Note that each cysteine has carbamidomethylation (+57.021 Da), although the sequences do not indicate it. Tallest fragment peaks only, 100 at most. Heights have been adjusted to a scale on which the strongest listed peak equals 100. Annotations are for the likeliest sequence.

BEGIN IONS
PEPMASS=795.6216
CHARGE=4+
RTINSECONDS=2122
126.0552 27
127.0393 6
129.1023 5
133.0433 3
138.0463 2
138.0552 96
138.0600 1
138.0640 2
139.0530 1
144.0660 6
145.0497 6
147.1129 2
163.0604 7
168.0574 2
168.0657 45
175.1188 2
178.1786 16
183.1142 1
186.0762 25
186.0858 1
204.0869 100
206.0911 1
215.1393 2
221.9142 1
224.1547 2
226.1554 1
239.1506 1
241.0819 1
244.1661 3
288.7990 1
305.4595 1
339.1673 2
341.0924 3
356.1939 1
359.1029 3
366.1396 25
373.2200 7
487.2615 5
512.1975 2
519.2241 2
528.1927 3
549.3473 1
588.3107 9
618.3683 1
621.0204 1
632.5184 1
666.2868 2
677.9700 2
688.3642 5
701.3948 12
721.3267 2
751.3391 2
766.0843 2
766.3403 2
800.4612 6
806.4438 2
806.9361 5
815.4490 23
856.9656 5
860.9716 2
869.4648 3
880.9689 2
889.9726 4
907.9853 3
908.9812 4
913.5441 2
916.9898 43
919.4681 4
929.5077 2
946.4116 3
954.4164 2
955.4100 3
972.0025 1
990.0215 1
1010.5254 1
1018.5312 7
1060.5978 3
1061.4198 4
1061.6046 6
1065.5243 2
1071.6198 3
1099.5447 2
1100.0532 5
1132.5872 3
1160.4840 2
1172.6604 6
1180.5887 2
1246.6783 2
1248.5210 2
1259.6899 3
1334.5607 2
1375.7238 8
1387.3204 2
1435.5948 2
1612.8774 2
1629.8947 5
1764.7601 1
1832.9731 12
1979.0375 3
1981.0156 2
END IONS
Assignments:
175.1188 y1
373.2200 y3
487.2615 y4
588.3107 y5
701.3948 y6
800.4612 y7
913.5441 y8
1071.6198 y10
1172.6604 y11
1259.6899 y12
929.5077 b10
356.1939 y3-NH3
239.1506 b3-H2O
138.0552 HexNAc fragment oxonium
144.0660 HexNAc fragment oxonium
168.0657 HexNAc-2H2O oxonium
186.0762 HexNAc-H2O oxonium
204.0869 HexNAc oxonium
366.1396 HexHexNAc oxonium
512.1975 HexHexNAcFuc oxonium
528.1927 Hex2HexNAc oxonium
815.4490 Y0(2+)
916.9898 Y1(2+)
990.0215 Y1+Fuc(2+)
1018.5312 Y2(2+)
1099.5447 Y3(2+)
1180.5887 Y4(2+)
1629.8947 Y0
1832.9731 Y1
1979.0375 Y1+Fuc
186.0858 internal AN
215.1393 internal TL
Proposed peptide: GKANSTGTLVITNPTR carrying about 1550 Da of N-glycan of unsettled composition (confidence 90%)

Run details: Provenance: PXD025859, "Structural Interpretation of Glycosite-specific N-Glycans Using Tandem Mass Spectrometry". Recorded for this sample: organism: Mus musculus; material: brain; treatment: hexosaminidase. Protease used: trypsin. Precursors were fragmented using HCD; instrument: Orbitrap Fusion Lumos.